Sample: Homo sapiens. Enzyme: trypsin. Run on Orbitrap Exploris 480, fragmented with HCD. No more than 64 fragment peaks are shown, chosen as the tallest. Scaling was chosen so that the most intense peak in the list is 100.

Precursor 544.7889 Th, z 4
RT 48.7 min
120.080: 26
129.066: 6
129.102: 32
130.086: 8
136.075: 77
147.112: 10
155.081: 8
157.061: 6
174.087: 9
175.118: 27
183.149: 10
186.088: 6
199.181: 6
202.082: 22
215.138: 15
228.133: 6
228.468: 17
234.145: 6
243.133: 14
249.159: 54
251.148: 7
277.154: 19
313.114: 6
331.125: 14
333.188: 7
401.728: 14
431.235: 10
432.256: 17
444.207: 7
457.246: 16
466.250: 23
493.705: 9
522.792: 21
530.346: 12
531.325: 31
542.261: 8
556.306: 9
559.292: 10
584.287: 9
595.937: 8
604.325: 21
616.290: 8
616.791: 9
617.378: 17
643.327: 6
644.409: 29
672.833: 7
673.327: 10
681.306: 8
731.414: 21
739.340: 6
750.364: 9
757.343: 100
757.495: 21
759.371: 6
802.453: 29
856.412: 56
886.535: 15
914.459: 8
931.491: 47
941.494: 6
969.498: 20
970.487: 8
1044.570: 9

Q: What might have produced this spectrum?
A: ERVEAGDVIYIEANSGAVKR
P(correct): 99%
Other contenders: none

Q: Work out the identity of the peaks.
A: int(AG) = 129.066, Y immonium = 136.075, int(NS-CO) = 174.087, y1 = 175.118, int(AN) = 186.088, int(NS) = 202.082, int(IE-CO) = 215.138, int(GAV) = 228.133, int(IE) = 243.133, int(IY-CO) = 249.159, int(IY) = 277.154, y8++ = 401.728, y9-H2O++ = 457.246, y9++ = 466.250, y10++ = 522.792, y5 = 530.346, y11++ = 604.325, y6 = 617.378, y7 = 731.414, b7-H2O = 739.340, b7 = 757.343, y8 = 802.453, b8 = 856.412, y9-NH3 = 914.459, y9 = 931.491, b9 = 969.498, y10 = 1044.570